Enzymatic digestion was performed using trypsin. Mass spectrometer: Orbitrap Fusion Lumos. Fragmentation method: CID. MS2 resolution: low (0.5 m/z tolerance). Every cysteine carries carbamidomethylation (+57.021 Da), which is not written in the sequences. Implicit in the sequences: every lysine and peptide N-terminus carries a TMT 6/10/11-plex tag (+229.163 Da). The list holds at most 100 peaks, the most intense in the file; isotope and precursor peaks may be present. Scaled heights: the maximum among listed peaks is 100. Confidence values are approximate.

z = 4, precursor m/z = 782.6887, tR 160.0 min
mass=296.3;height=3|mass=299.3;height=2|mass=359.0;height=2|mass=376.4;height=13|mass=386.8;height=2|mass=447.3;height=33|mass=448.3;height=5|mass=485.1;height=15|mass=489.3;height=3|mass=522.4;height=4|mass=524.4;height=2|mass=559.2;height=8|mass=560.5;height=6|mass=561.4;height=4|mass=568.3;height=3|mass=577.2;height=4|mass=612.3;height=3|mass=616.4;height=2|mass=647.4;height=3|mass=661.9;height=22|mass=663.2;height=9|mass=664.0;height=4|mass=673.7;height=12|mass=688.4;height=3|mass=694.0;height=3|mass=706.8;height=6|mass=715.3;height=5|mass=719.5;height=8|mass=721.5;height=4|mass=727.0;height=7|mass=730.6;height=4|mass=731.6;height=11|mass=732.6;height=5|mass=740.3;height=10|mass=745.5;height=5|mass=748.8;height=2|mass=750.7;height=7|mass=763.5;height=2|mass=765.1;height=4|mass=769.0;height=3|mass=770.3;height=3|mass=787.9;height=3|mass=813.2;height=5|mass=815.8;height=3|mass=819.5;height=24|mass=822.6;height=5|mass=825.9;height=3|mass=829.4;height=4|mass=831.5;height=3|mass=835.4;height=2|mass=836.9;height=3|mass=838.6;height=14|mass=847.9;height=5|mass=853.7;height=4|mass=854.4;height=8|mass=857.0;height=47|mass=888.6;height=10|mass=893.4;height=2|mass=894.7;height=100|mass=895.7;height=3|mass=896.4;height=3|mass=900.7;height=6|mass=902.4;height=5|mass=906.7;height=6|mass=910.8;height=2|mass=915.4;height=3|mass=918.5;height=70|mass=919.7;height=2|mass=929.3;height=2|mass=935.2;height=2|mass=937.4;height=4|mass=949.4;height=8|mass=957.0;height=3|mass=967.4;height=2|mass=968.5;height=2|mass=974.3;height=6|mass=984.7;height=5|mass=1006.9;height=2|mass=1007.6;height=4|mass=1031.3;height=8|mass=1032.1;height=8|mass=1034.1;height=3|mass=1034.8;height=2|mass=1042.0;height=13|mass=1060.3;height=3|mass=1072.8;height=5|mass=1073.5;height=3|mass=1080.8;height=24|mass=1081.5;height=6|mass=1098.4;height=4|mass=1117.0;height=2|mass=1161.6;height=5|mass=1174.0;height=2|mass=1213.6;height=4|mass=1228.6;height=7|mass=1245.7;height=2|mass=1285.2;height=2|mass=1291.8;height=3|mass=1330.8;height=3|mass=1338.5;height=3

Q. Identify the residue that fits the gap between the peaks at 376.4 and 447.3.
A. The match is alanine (A): gap 70.9, residue mass 71.0.

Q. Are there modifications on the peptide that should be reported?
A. No, nothing to report.

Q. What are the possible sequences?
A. DCLTPVMAVNMLTQQEVPVVILAK
Confidence: high, 99%
Alternative assignments: none

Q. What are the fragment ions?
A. {"447.3": "y(2)+", "1080.8": "b(17)++", "485.1": "y(7)++", "838.6": "b(13)++", "376.4": "y(1)+", "1042.0": "y(17)++", "673.7": "y(4)+", "731.6": "b(11)++", "663.2": "y(10)++", "719.5": "b(4)+", "1031.3": "b(16)++", "448.3": "y(2)+ M+1", "1330.8": "b(10)+"}

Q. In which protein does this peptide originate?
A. Leucine--tRNA ligase, mitochondrial (LARS2, Q15031), residues 340 to 363.

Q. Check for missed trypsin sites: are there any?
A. No missed sites.

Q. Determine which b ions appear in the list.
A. b4, b10, b11, b13, b16 and b17.